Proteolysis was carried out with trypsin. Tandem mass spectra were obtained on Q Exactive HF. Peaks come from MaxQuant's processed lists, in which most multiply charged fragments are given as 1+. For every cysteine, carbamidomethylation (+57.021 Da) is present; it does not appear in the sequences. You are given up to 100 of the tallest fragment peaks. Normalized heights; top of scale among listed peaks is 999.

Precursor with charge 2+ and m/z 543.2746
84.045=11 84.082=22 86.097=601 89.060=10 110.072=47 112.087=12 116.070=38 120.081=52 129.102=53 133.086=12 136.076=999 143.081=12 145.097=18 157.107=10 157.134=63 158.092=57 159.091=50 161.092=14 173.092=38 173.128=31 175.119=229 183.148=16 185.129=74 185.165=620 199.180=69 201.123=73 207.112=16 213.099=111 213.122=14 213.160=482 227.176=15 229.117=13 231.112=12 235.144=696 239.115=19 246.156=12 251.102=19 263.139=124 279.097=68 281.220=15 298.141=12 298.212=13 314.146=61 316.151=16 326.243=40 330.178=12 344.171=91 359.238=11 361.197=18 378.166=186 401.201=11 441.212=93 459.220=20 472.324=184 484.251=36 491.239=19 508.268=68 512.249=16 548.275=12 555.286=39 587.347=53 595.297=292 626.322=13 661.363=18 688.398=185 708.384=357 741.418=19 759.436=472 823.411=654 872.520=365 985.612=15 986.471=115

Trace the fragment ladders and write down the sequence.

At charge 2+, a precursor m/z of 543.2746 gives a neutral mass of 1084.535 Da.

The y series goes from the C-terminus, and its starting value is water plus a proton (19.018):
y1 175.119: +156.101 = R
y2 361.197: +186.078 = W
y3 508.268: +147.071 = F
y4 595.297: +87.029 = S
y5 708.384: +113.087 = L/I
y6 823.411: +115.027 = D
y7 986.471: +163.060 = Y
Subtract the last y ion from the whole peptide (MH+): 99.07 = V

The b-ion series, read from the N-terminus, with a start of 1.007 (one proton):
b2 263.139: +262.132 = perhaps V + Y (order unknown)
b3 378.166: +115.027 = D

Peptide matched to the spectrum: VYDISFWR, computed mass 1084.534 Da. These steps cannot tell L from I.

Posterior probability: 99%
Peak annotations: 86.097 (Imm-L/I), 112.087 (Imm-R-NH3), 120.081 (Imm-F), 136.076 (Imm-Y), 157.107 (y1-H2O), 158.092 (y1-NH3), 159.091 (Imm-W), 173.128 (int(IS-CO)), 175.119 (y1), 201.123 (int(IS)), 229.117 (int(DI)), 235.144 (a2), 251.102 (int(YD-CO)), 263.139 (b2), 279.097 (int(YD)), 298.141 (int(DIS-H2O)), 316.151 (int(DIS)), 344.171 (y2-NH3), 361.197 (y2), 378.166 (b3), 491.239 (y3-NH3), 508.268 (y3), 595.297 (y4), 708.384 (y5), 823.411 (y6), 986.471 (y7)